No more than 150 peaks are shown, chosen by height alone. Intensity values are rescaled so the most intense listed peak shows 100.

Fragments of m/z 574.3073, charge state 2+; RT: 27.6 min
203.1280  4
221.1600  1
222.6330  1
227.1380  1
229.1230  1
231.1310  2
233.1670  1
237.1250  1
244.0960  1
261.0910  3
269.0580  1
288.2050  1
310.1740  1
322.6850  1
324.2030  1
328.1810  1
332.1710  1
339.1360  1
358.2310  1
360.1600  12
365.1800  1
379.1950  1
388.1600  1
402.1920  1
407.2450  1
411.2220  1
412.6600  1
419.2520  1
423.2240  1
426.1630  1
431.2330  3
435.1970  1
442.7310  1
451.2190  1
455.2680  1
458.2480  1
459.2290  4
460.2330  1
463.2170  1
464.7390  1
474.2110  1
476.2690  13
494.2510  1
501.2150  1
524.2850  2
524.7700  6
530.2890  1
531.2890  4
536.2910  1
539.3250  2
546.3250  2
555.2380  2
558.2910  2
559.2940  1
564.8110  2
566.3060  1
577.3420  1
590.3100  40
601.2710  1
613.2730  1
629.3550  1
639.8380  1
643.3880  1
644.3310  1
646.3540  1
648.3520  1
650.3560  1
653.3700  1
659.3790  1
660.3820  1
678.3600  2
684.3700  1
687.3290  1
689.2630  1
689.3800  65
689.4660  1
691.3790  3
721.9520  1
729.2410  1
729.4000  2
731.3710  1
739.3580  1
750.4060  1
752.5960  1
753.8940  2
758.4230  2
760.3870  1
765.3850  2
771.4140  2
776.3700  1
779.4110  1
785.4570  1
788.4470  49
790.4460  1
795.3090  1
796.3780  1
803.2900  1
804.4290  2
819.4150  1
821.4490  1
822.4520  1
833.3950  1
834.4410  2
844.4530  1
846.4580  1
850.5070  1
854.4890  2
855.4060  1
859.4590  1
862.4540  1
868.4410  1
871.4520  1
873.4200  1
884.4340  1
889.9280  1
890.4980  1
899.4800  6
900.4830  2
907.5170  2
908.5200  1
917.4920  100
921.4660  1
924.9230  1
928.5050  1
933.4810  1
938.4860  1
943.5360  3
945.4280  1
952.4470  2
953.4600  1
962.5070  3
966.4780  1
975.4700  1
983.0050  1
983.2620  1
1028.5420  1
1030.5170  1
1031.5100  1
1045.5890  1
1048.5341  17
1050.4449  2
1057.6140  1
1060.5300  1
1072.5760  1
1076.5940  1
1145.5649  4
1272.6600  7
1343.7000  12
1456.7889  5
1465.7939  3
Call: VMEVVNGMLR [0.99]
Modifications: none
Chemical formula: C48H86N14O14S2
Cleavages seen: 7 of 9
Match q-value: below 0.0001
Precursor neutral mass: 1146.600 Da
Residues the ladder does not order: G7-M8, L9-R10
What each peak is:
ion	m/z
y2	288.2050
y4	476.2690
y5	590.3100
y6	689.3800
y7	788.4470
y8	917.4920
y9	1048.5341
y9++	524.7700
b3	360.1600
b4	459.2290
y7-NH3	771.4140
y8-H2O	899.4800
y9-H2O	1030.5170
y9-NH3	1031.5100
a4	431.2330
internal ME	261.0910
b4 isotope	460.2330
y8-H2O isotope	900.4830

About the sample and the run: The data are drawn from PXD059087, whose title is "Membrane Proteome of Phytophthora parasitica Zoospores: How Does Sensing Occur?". The sample was sourced from Phytophthora nicotianae. The sample: material: zoospore flagella membrane fraction; time: zoospore stage; medium: V8 liquid medium, then 2% water agar for 7 days, zoospores released in water; extract: membrane-enriched (Mem-PER), SDS-PAGE gel band in-gel tryptic digest. Protease used: trypsin. Instrument of acquisition: timsTOF Pro.